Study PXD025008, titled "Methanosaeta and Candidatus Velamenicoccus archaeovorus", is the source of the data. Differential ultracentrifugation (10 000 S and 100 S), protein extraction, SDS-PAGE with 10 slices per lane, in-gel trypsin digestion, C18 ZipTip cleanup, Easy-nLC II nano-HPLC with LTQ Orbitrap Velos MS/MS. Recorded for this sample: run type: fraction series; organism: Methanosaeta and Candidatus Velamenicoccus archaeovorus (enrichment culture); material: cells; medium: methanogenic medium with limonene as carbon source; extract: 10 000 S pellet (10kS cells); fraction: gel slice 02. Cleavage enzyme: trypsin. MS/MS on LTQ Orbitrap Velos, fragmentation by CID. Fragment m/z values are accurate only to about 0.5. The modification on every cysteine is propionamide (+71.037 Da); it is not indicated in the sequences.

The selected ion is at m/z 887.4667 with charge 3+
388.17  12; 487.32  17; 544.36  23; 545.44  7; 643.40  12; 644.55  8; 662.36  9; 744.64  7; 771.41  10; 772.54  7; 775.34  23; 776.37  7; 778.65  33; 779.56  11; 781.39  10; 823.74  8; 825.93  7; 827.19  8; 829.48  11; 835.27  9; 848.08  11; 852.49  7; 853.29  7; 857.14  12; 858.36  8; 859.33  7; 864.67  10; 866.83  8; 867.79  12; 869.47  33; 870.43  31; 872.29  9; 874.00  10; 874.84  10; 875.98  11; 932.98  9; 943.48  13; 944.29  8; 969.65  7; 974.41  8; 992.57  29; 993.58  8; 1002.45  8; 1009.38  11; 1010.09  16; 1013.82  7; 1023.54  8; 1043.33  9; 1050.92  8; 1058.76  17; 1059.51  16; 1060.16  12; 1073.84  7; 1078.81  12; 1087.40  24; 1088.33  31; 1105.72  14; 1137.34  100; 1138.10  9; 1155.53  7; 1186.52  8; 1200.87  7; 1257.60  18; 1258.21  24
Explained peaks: {"y3 +QIK": 388.17, "y4 +V": 487.32, "y5 +G": 544.36, "y6 +V": 643.40, "y8 +DA": 829.48, "y9 +Y": 992.57, "y10 +I": 1105.72, "y19 2+": 943.48, "b7": 662.36, "b8 +L": 775.34, "b9 +P": 872.29, "b13": 1186.52, "b17 2+": 778.65, "b21 2+": 1009.38, "b24 2+ +VGV": 1137.34, "b26 2+ +QI": 1257.60, "b18-H2O 2+": 825.93, "y5 iso1": 545.44, "b8 iso1": 776.37, "y9 iso1": 993.58}
Putative peptide: GM[Oxidation]GEASLLPTAAAIANAIYDAVGVQIK - 90%
Mods: oxidation on M2
Calculated mass: 2659.3891 Da
Precursor mass error: -4.1 ppm
Intensity explained: 42%
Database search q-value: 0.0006
Measured neutral mass: 2659.378 Da